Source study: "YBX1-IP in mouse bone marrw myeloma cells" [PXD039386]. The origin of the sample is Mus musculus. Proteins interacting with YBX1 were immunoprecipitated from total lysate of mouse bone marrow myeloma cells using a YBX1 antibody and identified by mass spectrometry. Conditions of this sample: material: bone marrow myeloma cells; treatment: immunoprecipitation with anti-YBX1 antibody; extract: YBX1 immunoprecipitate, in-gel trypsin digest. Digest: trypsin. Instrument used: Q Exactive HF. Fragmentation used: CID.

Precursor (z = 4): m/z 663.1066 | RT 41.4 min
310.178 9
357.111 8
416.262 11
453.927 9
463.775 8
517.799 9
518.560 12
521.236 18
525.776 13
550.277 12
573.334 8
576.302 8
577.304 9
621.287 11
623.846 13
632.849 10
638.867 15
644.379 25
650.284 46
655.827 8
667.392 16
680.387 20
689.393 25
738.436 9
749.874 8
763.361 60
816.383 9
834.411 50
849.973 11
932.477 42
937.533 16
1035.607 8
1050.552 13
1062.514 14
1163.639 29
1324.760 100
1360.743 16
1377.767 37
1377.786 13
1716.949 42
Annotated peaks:
521.236,y4
650.284,y5 +E
763.361,y6 +I
834.411,y7 +A
1062.514,y9 +EV
1050.552,b9
525.776,b9^2
1163.639,b10 +I
638.867,b11^2 +L
1377.767,b12 +T
689.393,b12^2
1716.949,b15 +PIE
667.392,b18^3 +VAI
816.383,y7-H2O
1360.743,b12-NH3
680.387,b12-H2O^2
849.973,b15-H2O^2
Call: VNVTHKEEIILTPIEVAIEDMQK
Match probability: 0.90
Other possibilities: none
Modified residues: none | Chemical formula: C117H197N29O38S | Calculated mass: 2648.4095 Da | Cleavages seen: 10 of 22 | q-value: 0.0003 | Neutral mass: 2648.397 Da